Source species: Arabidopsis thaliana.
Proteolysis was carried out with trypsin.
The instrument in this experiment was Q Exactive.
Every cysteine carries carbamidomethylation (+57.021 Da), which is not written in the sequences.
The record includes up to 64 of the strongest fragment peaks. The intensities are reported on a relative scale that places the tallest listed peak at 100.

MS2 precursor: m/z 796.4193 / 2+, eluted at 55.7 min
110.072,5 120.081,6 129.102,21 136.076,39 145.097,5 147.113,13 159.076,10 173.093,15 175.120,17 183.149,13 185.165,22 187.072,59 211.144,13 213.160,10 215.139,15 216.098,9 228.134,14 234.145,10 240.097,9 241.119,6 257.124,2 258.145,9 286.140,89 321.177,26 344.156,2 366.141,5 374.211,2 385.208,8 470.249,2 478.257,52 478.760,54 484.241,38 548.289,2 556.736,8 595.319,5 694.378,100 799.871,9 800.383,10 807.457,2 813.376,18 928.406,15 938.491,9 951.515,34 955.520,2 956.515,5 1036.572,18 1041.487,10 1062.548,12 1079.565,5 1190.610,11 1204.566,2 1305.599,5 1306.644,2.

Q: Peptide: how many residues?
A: 15 residues in total.

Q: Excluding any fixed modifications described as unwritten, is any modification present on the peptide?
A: None.

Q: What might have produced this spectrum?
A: DAVVQQGSLPIYSSK
Confidence: almost certain

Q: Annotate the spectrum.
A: y6 (694.378); b3 (286.140); b2 (187.072); imm. Y (136.076); y4 (484.241); y9 (951.515); y3 (321.177); y1-18 (129.102); internal-VQ (228.134); y1 (147.113); internal-LP-28 (183.149); internal-LP (211.144); y10-17 (1062.548); y11-17 (1190.610); y2 (234.145); a2 (159.076); a3 (258.145); b4 (385.208); y10 (1079.565); y11-18^2+ (595.319); y7 (807.457); internal-PIY (374.211); internal-QQ (257.124)
Another precursor seems to contribute: TALTYIDGSGNWHR (2+, m/z 795.89): b2 (173.093); y1 (175.120); y7 (813.376); y8 (928.406); y9 (1041.487); y11 (1305.599)